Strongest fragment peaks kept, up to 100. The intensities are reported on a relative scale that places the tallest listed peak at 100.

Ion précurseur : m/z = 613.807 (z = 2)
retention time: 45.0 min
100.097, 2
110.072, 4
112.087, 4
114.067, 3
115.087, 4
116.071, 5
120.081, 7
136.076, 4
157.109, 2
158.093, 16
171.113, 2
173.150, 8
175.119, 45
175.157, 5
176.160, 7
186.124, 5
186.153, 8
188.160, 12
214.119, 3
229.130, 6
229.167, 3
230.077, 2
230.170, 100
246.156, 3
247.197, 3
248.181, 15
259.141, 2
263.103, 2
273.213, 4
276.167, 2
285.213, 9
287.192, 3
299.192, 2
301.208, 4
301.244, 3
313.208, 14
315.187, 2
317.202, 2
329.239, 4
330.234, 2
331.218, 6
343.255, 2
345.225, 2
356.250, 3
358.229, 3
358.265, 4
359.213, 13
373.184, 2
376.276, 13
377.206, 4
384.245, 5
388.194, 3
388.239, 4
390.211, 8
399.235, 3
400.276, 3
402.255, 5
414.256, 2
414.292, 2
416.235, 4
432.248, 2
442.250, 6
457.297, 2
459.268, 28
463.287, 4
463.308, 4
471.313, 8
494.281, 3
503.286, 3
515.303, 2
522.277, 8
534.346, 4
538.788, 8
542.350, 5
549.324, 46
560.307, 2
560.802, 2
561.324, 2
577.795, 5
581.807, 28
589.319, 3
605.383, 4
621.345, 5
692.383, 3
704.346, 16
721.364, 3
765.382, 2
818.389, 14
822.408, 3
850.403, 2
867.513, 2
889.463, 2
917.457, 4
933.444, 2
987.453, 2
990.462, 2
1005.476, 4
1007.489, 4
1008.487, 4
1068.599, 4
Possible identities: {"(+229.16)-M(+15.99)EFDNVAR": "almost certain, 99%"}
Modifications: a TMT 6/10/11-plex tag on the N-terminus and oxidation on M1 | Formula: C49[13C]4H84N13[15N]O17S | Calculated monoisotopic mass: 1225.5964 Da | Intensity explained: 43% | Bonds covered: 6 of 7 | Protein: Uncharacterized protein (EMIHUDRAFT_200099, R1FKM7) | Order not fixed by the main ion series: F3-D4
Interpreted peaks: [(175.119, "y1"), (246.156, "y2"), (345.225, "y3"), (459.268, "y4"), (721.364, "y6"), (850.403, "y7"), (377.206, "b1"), (157.109, "y1-H2O"), (158.093, "y1-NH3"), (229.130, "y2-NH3"), (442.250, "b2-CH4SO"), (589.319, "b3-CH4SO"), (704.346, "b4-CH4SO"), (818.389, "b5-CH4SO"), (917.457, "b6-CH4SO"), (581.807, "prec-CH4SO^2"), (112.087, "imm. R-NH3"), (120.081, "imm. F"), (230.170, "tag ion")]

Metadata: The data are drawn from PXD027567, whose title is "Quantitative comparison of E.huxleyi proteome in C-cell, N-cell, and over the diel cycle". The origin of the sample is Emiliania huxleyi. Cleavage enzyme: trypsin. Fragmentation was carried out by HCD, with Q Exactive HF as the instrument.